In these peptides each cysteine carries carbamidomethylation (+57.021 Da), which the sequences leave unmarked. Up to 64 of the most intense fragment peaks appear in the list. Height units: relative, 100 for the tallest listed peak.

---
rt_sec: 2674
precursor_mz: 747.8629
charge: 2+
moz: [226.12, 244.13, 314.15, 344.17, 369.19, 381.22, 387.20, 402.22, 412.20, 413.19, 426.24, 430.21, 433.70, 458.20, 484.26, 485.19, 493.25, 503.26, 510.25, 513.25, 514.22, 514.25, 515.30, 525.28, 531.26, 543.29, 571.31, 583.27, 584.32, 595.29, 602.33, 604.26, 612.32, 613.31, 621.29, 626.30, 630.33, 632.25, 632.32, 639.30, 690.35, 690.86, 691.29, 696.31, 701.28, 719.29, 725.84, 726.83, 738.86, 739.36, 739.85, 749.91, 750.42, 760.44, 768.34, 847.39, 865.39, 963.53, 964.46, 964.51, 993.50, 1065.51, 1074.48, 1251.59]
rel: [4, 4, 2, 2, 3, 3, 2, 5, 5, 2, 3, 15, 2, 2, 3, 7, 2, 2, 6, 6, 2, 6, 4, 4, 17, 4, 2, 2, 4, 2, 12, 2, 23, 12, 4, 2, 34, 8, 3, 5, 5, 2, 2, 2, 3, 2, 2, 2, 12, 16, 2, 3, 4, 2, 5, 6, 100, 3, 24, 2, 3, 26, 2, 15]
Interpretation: DKWSIPEEEFSK [95%]
Modifications: none
Calculated mass: 1493.7038 Da
Intensity explained: 71%
Cleavages seen: 8 of 11
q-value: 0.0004
Measured neutral mass: 1493.711 Da
Order not fixed by the main ion series: S4-I5, F10-K12
Marked peaks: y3 +FSK 381.22, y4 +E 510.25, y5 +E 639.30, y6 +E 768.34, y7 +P 865.39, y9 +SI 1065.51, y10 +W 1251.59, y10 2+ 626.30, y11 2+ +K 690.35, b2 +DK 244.13, b3 +W 430.21, b5 +SI 630.33, y5-H2O 621.29, y7-H2O 847.39, b2-H2O 226.12, b3-H2O 412.20, b3-NH3 413.19, b5-H2O 612.32, a3 402.22, a5 602.33, parent-H2O 2+ 738.86, internal WSI-H2O 369.19, internal WSI 387.20, internal WSIP 484.26, internal PEEE 485.19, internal KWSI 515.30, internal PEEEF 632.25, internal PEEEFS 719.29, parent-H2O 2+ isotope 739.36

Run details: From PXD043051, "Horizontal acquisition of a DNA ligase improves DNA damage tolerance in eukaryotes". organism=Adineta vaga. Experimental condition: material: whole animal soluble protein extract. The digestion used trypsin. Mass spectrometer: timsTOF Pro.